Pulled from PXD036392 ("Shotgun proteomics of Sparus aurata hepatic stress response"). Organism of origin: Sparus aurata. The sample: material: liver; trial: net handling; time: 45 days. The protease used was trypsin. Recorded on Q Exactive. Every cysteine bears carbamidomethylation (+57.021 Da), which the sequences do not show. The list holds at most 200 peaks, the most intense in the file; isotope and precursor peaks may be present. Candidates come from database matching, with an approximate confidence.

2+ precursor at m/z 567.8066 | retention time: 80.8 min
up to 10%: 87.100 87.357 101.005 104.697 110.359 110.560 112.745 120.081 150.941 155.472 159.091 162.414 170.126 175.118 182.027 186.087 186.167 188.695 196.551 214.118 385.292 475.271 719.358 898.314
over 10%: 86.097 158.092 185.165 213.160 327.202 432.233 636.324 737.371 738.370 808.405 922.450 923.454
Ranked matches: {"IVNATGFWAR": "confident"}
Mods: none
Formula: C53H79N15O13
Cleavages seen: 6 of 9
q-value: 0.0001
Protein match: Dimethylglycine dehydrogenase, mitochondrial (DMGDH, A0A671VKX2)
Position in protein: 249-258
Species: Sparus aurata
Residues whose order the peaks leave open: I1-V2, G6-F7, W8-A9
Identified fragments: 86.097 imm(L/I), 87.100 imm(L/I) 13C, 120.081 imm(F), 158.092 y1-NH3, 159.091 imm(W), 175.118 y1, 185.165 a2, 186.087 internal NA, 186.167 a2 13C, 213.160 b2, 214.118 internal VN, 327.202 b3, 432.233 y3, 636.324 y5, 719.358 y6-H2O, 737.371 y6, 738.370 y6 13C, 808.405 y7, 922.450 y8, 923.454 y8 13C